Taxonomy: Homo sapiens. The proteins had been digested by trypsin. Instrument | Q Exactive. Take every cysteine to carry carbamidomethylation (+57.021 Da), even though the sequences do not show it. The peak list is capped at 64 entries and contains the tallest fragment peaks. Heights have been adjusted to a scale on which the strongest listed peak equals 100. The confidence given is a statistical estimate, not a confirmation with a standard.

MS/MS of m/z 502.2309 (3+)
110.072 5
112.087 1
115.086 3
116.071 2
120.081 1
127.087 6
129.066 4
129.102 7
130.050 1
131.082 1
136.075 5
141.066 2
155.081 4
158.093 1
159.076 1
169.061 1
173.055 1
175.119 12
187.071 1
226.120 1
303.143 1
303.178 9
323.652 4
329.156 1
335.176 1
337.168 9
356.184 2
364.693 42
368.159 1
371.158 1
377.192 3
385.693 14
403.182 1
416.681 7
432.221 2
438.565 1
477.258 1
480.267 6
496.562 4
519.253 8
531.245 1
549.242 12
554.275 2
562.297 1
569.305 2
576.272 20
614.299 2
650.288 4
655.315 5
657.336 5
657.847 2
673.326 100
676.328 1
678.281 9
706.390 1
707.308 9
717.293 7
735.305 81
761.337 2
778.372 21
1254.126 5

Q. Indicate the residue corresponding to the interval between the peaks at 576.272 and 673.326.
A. Here the gap is 97.054, a match for proline (P) with its residue mass of 97.053.

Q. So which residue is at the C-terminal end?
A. Residue: arginine (R).

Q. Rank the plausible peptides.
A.
#1 GYRGDEGPPGSEGAR [99%]

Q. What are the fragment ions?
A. 673.326: y7, 735.305: b7, 576.272: y6, 385.693: y8^2, 549.242: b5, 175.119: y1, 303.178: y3, 337.168: y7^2, 707.308: a7, 678.281: b6, 519.253: y5, 717.293: b7-H2O, 416.681: b8^2, 127.087: internal GP-CO, 136.075: Y immonium, 655.315: y7-H2O, 155.081: internal GP, 650.288: a6, 496.562: prec-NH3^3, 129.066: internal GA, 377.192: b3, 432.221: y4, 169.061: internal EG-H2O, 371.158: internal PGSE, 159.076: internal EG-CO, 158.093: y1-NH3, 368.159: b7^2, 187.071: internal EG, 173.055: internal GD, 329.156: internal RGD, 112.087: R-NH3 immonium

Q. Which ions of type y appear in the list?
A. y1, y3, y4, y5, y6, y7 and y8.

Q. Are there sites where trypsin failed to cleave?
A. The peptide has 1, after R3.

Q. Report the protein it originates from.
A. Collagen alpha-1(VI) chain (COL6A1, P12109), residues 476 to 490.

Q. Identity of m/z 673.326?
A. The peak at m/z 673.326 belongs to y7, i.e. the last 7 residues (PGSEGAR), charge 1+.